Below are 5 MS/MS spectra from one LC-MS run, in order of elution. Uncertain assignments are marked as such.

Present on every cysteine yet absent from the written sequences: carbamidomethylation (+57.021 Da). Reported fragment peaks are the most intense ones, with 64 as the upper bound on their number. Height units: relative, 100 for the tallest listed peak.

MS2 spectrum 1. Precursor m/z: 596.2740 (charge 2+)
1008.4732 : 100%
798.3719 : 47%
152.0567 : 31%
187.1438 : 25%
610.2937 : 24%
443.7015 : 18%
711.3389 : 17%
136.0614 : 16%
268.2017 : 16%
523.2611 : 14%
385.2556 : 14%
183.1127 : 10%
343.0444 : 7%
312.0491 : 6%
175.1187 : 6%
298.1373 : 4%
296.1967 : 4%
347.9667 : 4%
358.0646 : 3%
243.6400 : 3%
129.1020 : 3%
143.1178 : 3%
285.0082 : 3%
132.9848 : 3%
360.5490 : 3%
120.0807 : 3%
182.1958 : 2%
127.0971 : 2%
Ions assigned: 175.1187 y(1) +R, 523.2611 y(5), 610.2937 y(6) +S, 711.3389 y(7) +T, 798.3719 y(8) +S, 183.1127 b(2)-H3PO4, 296.1967 b(3)-H3PO4, 120.0807 Imm-F
Candidates:
1) IS[+79.9663]ISTSGGSFR (confident)
Mods: phosphorylation on S2
Molecular formula: C47H79N14O20P
Calculated mass: 1190.5333 Da
Precursor mass error: +0.2 ppm
Share of listed intensity explained: 32%
Bonds covered: 5 of 10
Protein: Keratin, type II cytoskeletal 5 (KRT5, P13647)
Organism: Homo sapiens

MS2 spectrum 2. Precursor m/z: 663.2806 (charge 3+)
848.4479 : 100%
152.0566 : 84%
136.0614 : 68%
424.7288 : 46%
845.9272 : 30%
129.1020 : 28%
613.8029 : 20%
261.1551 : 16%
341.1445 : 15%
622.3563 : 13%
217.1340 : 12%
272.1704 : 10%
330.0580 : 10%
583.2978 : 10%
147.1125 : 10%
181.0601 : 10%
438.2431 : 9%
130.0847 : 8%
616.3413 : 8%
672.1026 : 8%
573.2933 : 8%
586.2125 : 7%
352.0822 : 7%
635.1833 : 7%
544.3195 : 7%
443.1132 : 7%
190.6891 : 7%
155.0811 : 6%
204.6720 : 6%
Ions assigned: 147.1125 y(1) +K, 622.3563 y(5), 848.4479 y(7) +PE, 424.7288 y(7)^2, 129.1020 y(1)-H2O, 130.0847 y(1)-NH3, 586.2125 b(6)-H3PO4, 341.1445 int. PEN
Candidates:
1) SQDADS[+79.9663]PGSSGAPENLTFK (doubtful)
2) S[+79.9663]QDADSPGSSGAPENLTFK (doubtful)
3) SQDADSPGSS[+79.9663]GAPENLTFK (doubtful)
4) SQDADSPGS[+79.9663]SGAPENLTFK (doubtful)

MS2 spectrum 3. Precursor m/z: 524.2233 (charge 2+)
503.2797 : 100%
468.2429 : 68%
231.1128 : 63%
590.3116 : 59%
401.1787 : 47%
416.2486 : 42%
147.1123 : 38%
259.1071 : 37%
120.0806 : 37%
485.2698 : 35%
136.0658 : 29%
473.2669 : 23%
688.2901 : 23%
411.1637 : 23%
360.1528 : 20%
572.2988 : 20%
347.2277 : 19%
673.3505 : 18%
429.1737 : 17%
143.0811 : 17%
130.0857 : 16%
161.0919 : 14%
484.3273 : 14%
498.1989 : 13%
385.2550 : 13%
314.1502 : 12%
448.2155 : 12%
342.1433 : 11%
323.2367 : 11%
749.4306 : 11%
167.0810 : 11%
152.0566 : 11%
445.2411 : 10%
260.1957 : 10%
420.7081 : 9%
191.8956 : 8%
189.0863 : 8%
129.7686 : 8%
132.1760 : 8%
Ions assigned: 147.1123 y(1) +K, 260.1957 y(2) +I, 347.2277 y(3) +S, 688.2901 y(6) +SSS[+79.9663], 259.1071 b(2) +[-17.0265]-QF, 360.1528 b(3) +T, 130.0857 y(1)-NH3, 416.2486 y(4)-H3PO4, 503.2797 y(5)-H3PO4, 590.3116 y(6)-H3PO4, 342.1433 b(3)-H2O, 429.1737 b(4)-H2O, 231.1128 a(2), 161.0919 int. TS-CO, 189.0863 int. TS, 120.0806 Imm-F
Candidates:
1) [-17.0265]-QFTSSS[+79.9663]SIK (leaning)
2) [-17.0265]-QFTSS[+79.9663]SSIK (doubtful)
3) [-17.0265]-QFTS[+79.9663]SSSIK (doubtful)
Protein: Keratin, type I cytoskeletal 17 (KRT17, Q04695)
Organism: Homo sapiens

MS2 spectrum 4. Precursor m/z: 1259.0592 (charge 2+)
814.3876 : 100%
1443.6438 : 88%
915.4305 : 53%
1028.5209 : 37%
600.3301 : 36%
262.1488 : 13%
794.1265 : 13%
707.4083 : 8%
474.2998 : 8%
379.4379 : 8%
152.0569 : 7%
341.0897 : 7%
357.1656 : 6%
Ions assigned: 262.1488 y(2) +SR, 474.2998 y(4) +LV, 814.3876 y(6) +PY[+79.9663], 915.4305 y(7) +T, 1028.5209 y(8) +I, 1443.6438 y(12), 341.0897 int. PY[+79.9663]
Candidates:
1) LCDFGSASHVADNDITPY[+79.9663]LVSR (fairly confident)
Mods: phosphorylation on Y18
Molecular formula: C105H162N29O39PS
Calculated mass: 2516.1043 Da
Precursor mass error: -0.2 ppm
Share of listed intensity explained: 80%
Bonds covered: 6 of 21
Protein: Serine/threonine-protein kinase PRP4 homolog (PRP4K, Q13523)
Organism: Homo sapiens

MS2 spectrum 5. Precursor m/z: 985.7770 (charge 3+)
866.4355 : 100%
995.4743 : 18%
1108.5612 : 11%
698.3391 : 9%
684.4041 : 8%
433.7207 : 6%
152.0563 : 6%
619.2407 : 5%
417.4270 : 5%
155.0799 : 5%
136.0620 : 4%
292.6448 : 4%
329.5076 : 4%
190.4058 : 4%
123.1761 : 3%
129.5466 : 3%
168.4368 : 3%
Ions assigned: 698.3391 y(6), 866.4355 y(8) +PA, 433.7207 y(8)^2, 995.4743 y(9) +E, 1108.5612 y(10) +L, 155.0799 int. GP
Candidates:
1) LGPGGLDDRYS[+79.9663]LVS[+79.9663]EQLEPAATSTYR (doubtful)
2) LGPGGLDDRY[+79.9663]SLVS[+79.9663]EQLEPAATSTYR (doubtful)
3) LGPGGLDDRY[+79.9663]S[+79.9663]LVSEQLEPAATSTYR (doubtful)

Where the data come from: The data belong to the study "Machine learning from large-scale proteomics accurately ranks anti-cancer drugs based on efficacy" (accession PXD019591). This sample is of Homo sapiens origin. Sample details: material: cancer cell line. Digestion was done with trypsin. Recorded on Q Exactive Plus.